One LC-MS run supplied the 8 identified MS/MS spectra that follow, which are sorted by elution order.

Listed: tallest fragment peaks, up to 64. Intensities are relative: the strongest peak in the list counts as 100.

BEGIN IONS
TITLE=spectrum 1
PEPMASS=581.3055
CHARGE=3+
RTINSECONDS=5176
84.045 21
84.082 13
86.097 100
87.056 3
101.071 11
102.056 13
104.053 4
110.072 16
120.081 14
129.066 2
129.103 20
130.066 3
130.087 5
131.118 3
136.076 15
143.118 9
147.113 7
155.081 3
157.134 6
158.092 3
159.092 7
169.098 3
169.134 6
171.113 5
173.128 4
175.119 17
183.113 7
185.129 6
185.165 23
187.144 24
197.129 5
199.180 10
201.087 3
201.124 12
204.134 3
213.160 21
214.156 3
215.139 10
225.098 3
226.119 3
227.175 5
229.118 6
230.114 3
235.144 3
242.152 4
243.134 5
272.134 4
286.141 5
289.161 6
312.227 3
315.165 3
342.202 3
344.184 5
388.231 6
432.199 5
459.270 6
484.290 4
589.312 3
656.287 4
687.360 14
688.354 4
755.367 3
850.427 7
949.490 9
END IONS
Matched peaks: {"175.119": "y1 +R", "432.199": "y3 +PC(cam)", "656.287": "y5 +SH", "755.367": "y6 +V", "215.139": "b2 +TL", "158.092": "y1-NH3", "197.129": "b2-H2O", "187.144": "a2", "315.165": "internal QVS", "84.045": "imm E-H2O", "86.097": "imm L/I", "101.071": "imm Q", "102.056": "imm E", "110.072": "imm H", "120.081": "imm F"}
Match: TLLALEAFQVSHPC(cam)R
Conf.: probable
Elemental formula: C77H124N22O22S
Neutral mass: 1740.895 Da

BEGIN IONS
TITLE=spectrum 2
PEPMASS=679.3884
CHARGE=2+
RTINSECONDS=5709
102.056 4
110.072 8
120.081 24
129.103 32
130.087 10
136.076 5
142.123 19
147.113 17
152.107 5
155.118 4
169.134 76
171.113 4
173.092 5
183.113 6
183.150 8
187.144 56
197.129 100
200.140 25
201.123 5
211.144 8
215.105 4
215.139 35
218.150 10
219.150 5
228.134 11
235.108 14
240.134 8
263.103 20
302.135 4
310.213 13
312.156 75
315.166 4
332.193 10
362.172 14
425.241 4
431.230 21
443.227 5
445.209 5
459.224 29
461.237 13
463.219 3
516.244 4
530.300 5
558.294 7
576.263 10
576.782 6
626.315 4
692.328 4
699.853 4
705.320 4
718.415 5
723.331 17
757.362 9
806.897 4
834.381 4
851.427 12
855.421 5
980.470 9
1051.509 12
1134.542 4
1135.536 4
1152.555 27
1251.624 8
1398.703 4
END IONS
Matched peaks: {"147.113": "y1 +K", "218.150": "y2 +A", "718.415": "y7", "228.134": "b2 +NL", "129.103": "y1-H2O", "130.087": "y1-NH3", "201.123": "y2-NH3", "200.140": "a2", "102.056": "imm E"}
Match: NLGELITTLNAAK
Conf.: probable
Elemental formula: C59H104N16O20
Neutral mass: 1356.762 Da
Looks chimeric with: ITLPVDFVTAEKFDENAK, 3+, precursor 679.69. Ions: b2 215.139, y3 332.193, y4 461.237, y5 576.263, y6 723.331, y7 851.427, y8 980.470, y9 1051.509, y10 1152.555, y11 1251.624

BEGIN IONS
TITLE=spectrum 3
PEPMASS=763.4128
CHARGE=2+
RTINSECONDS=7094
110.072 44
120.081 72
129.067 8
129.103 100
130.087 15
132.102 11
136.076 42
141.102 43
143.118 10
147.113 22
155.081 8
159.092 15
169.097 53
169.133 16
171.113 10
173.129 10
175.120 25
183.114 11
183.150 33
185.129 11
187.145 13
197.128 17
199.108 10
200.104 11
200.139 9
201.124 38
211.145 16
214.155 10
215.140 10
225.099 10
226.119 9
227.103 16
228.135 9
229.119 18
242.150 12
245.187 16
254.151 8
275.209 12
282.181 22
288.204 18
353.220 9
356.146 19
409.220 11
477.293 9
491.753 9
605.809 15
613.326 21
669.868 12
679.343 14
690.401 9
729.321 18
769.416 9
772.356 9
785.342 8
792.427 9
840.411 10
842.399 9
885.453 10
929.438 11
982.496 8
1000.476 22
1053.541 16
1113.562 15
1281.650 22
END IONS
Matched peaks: {"132.102": "y1 +L", "245.187": "y2 +L", "169.097": "b2 +AP", "282.181": "b3 +I", "353.220": "b4 +A", "690.401": "b7 +SIH", "1053.541": "b10 +SFE", "1281.650": "b12 +LD", "141.102": "a2", "409.220": "internal ASIH", "110.072": "imm H", "120.081": "imm F"}
Match: APIASIHSFELDLL
Conf.: confident
Elemental formula: C71H112N16O21
Neutral mass: 1524.811 Da

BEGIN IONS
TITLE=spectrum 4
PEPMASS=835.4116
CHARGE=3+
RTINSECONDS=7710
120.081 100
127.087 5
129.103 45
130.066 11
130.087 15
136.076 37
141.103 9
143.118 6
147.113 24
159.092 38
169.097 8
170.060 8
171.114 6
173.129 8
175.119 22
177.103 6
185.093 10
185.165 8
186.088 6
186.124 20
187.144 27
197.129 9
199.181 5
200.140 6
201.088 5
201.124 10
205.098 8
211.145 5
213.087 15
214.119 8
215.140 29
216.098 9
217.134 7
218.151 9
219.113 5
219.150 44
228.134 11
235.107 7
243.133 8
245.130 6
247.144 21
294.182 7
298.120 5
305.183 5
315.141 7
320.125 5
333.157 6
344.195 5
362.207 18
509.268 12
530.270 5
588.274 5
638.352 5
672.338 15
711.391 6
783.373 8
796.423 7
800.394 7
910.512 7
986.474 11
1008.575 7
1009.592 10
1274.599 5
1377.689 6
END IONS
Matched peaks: {"147.113": "y1 +K", "218.151": "y2 +A", "305.183": "y3 +S", "362.207": "y4 +G", "509.268": "y5 +F", "672.338": "y6 +Y", "800.394": "y7 +Q", "986.474": "y8 +W", "247.144": "b2 +VF", "129.103": "y1-H2O", "130.087": "y1-NH3", "200.140": "y2-H2O", "201.124": "y2-NH3", "344.195": "y4-H2O", "783.373": "y7-NH3", "1274.599": "b11-H2O", "219.150": "a2", "177.103": "internal FG-CO", "185.093": "internal PS", "205.098": "internal FG", "213.087": "internal DP", "216.098": "internal GSA", "120.081": "imm F", "136.076": "imm Y", "159.092": "imm W"}
Match: VFVDNFDRDPSLIWQYFGSAK
Conf.: probable
Elemental formula: C118H166N28O33
Neutral mass: 2503.213 Da

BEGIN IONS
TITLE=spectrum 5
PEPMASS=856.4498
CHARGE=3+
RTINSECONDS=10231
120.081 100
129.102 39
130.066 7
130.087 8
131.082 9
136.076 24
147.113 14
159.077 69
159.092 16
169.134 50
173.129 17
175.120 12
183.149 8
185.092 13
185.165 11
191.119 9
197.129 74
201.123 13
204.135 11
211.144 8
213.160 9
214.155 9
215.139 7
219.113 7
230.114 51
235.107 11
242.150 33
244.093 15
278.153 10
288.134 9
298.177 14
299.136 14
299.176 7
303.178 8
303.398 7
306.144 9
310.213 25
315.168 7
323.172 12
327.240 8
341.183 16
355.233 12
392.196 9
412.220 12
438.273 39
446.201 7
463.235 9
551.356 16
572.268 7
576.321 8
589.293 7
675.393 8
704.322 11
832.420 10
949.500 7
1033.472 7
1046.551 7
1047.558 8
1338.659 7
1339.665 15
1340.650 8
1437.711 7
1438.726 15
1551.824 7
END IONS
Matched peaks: {"147.113": "y1 +K", "278.153": "y2 +M", "392.196": "y3 +N", "463.235": "y4 +A", "576.321": "y5 +L", "675.393": "y6 +V", "1033.472": "b8", "129.102": "y1-H2O", "130.087": "y1-NH3", "120.081": "imm F", "159.092": "imm W"}
Match: KEDITMWEVNEAFSLVVLANMK
Conf.: probable
Elemental formula: C115H183N27O35S2
Neutral mass: 2566.328 Da

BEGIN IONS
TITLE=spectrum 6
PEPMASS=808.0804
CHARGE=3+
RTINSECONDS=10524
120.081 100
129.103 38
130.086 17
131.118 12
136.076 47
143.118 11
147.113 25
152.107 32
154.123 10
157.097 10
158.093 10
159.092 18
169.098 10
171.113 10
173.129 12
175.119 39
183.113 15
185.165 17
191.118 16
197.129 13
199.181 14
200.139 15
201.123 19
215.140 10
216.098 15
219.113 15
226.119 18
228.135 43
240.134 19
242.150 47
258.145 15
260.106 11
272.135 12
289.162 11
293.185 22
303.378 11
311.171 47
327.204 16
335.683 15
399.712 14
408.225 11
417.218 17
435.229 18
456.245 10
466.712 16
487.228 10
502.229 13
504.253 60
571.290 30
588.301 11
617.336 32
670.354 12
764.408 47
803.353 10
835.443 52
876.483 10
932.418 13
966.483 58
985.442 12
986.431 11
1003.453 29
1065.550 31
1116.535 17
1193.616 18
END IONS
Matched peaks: {"175.119": "y1 +R", "289.162": "y2 +N", "417.218": "y3 +Q", "504.253": "y4 +S", "617.336": "y5 +L", "764.408": "y6 +F", "835.443": "y7 +A", "966.483": "y8 +M", "1065.550": "y9 +V", "1193.616": "y10 +Q", "201.123": "b2 +IS", "932.418": "b8", "1003.453": "b9 +A", "1116.535": "b10 +L", "158.093": "y1-NH3", "272.135": "y2-NH3", "487.228": "y4-NH3", "588.301": "y10-H2O^2", "183.113": "b2-H2O", "985.442": "b9-H2O", "986.431": "b9-NH3", "173.129": "a2", "191.118": "internal AF-CO", "200.139": "internal LN-CO", "216.098": "internal SQ", "219.113": "internal AF", "228.135": "internal LN", "242.150": "internal LQ", "120.081": "imm F"}
Match: ISLNC(cam)SQEALLQVMAFLSQNR
Conf.: confident
Elemental formula: C103H172N30O33S2
Neutral mass: 2421.219 Da

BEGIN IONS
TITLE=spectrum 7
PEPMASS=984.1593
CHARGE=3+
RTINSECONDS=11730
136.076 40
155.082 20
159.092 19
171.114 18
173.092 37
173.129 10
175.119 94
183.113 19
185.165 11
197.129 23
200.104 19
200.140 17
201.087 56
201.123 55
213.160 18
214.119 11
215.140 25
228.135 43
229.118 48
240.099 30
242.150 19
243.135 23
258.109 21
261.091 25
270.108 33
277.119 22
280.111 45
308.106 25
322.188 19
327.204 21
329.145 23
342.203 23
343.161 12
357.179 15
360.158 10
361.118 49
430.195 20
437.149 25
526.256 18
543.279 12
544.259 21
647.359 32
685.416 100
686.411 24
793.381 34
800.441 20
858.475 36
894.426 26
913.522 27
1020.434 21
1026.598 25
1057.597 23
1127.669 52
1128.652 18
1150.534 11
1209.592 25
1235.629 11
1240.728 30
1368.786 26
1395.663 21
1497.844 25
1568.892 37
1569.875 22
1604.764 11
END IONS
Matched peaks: {"175.119": "y1 +R", "322.188": "y2 +F", "685.416": "y5 +HII", "800.441": "y6 +D", "913.522": "y7 +L", "1026.598": "y8 +L", "1127.669": "y9 +T", "1240.728": "y10 +I", "1368.786": "y11 +Q", "1497.844": "y12 +E", "1568.892": "y13 +A", "201.087": "b2 +AE", "361.118": "b3 +C(cam)", "173.092": "a2", "329.145": "internal AEQ", "342.203": "internal LLD", "437.149": "internal EC(cam)F"}
Match: AEC(cam)FETLSAMELAEQITLLDHIIFR
Conf.: confident
Elemental formula: C131H208N32O41S2
Neutral mass: 2949.456 Da

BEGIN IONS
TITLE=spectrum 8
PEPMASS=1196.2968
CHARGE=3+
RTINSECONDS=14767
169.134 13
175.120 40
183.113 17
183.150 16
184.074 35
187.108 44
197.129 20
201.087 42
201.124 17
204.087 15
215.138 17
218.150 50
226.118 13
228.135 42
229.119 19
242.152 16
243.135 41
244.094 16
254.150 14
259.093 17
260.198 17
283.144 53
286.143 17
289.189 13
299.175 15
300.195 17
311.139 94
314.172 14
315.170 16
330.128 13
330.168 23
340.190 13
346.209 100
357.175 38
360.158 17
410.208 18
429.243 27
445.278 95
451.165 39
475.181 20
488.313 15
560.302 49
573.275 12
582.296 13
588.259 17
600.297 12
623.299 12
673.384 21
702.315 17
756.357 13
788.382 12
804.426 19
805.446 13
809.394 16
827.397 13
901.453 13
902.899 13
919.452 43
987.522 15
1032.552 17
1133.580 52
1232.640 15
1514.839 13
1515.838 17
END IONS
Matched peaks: {"218.150": "y2 +AK", "289.189": "y3 +A", "346.209": "y4 +G", "445.278": "y5 +V", "560.302": "y6 +D", "673.384": "y7 +L", "804.426": "y8 +M", "919.452": "y9 +D", "1032.552": "y10 +L", "1133.580": "y11 +T", "1232.640": "y12 +V", "311.139": "b2 +YF", "410.208": "b3 +V", "827.397": "b8", "201.124": "y2-NH3", "901.453": "y9-H2O", "809.394": "b8-H2O", "283.144": "a2", "187.108": "internal VS", "197.129": "internal TL-H2O", "201.087": "internal AE", "215.138": "internal TL", "228.135": "internal VQ", "229.119": "internal LD", "242.152": "internal QL", "259.093": "internal EE", "300.195": "internal VTV", "314.172": "internal LAE", "330.128": "internal AEE", "330.168": "internal TLD", "360.158": "internal LDM"}
Match: YFVSSGSVTVNADSSVQLLAEEAVTLDMLDVGAAK
Conf.: probable
Elemental formula: C156H252N38O56S
Neutral mass: 3585.869 Da

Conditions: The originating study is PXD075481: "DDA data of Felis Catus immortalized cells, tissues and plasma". Origin (species): Felis catus. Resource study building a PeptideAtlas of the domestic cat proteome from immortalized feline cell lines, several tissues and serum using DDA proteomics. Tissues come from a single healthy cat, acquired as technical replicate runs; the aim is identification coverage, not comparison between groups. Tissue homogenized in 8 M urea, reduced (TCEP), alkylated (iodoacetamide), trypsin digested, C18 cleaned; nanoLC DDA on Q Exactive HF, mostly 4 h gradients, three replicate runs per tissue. Sample details: material: brain tissue; health: healthy. Enzymatic digestion was performed using trypsin. The mass spectrometer used was Q Exactive HF, with HCD as the fragmentation method.